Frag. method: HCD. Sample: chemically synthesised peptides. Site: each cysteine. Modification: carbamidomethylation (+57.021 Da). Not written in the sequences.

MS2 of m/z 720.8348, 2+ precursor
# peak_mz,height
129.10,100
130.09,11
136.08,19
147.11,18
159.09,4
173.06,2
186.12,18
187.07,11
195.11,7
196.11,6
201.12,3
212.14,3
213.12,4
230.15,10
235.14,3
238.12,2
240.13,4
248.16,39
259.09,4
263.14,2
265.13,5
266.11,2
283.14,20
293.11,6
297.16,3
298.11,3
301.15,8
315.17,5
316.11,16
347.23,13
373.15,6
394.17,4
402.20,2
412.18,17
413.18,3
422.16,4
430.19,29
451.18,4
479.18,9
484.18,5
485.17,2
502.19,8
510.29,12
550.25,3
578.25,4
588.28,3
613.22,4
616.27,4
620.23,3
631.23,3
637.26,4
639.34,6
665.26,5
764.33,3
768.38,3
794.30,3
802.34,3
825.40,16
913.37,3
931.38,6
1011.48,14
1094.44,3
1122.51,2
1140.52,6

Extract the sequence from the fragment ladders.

The precursor is at m/z 720.8348, its charge is 2+, and its neutral mass is 1439.655 Da.

y-ion ladder, read starting at the C-terminus, from H2O plus a proton (19.018):
y1 147.11: +128.09 = K
y2 248.16: +101.05 = T
y3 347.23: +99.07 = V
y4 510.29: +163.06 = Y
y5 639.34: +129.05 = E
y6 768.38: +129.04 = E
y7 825.40: +57.02 = G
y8 1011.48: +186.08 = W
y9 1140.52: +129.04 = E
MH+ - last y ion: 300.14 = a gap, left open

The b series goes from the N-terminus, and its starting value is a proton (1.007):
b2 173.06: +172.05 = a gap (could be D + G, in either order)
b3 301.15: +128.09 = K
b4 430.19: +129.04 = E
b5 616.27: +186.08 = W
b? 802.34: +186.07 = a gap (could be W, or A + D, or E + G, in either order)
b? 931.38: +129.04 = E
b? 1094.44: +163.06 = Y
Last b -> MH+ - H2O (whole peptide): 328.21 = a gap, left open

Sequence with mass gaps: {172.05}KEWGEEYVTK.

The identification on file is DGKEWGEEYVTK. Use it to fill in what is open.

The gap of 172.05 is DG, calculated 172.048.
Calculated mass 1439.657 Da; observed 1439.655 Da.

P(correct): 99%
Fragment matches:
- y1-H2O, 129.10
- y1-NH3, 130.09
- immonium Y, 136.08
- y1, 147.11
- immonium W, 159.09
- b2, 173.06
- internal GK, 186.12
- internal GE, 187.07
- internal VT, 201.12
- y2-H2O, 230.15
- internal YV-CO, 235.14
- y2, 248.16
- internal EE, 259.09
- internal YV, 263.14
- b3-H2O, 283.14
- internal EY, 293.11
- internal GKE-H2O, 297.16
- b3, 301.15
- internal GKE, 315.17
- internal GEE, 316.11
- y3, 347.23
- internal EWG, 373.15
- a4, 402.20
- b4-H2O, 412.18
- internal EEY, 422.16
- b4, 430.19
- internal GEEY, 479.18
- internal EWGE, 502.19
- y4, 510.29
- a5, 588.28
- b5, 616.27
- y5, 639.34
- y6, 768.38
- b7, 802.34
- y7, 825.40
- b8-H2O, 913.37
- b8, 931.38
- y8, 1011.48
- b9, 1094.44
- y9-H2O, 1122.51
- y9, 1140.52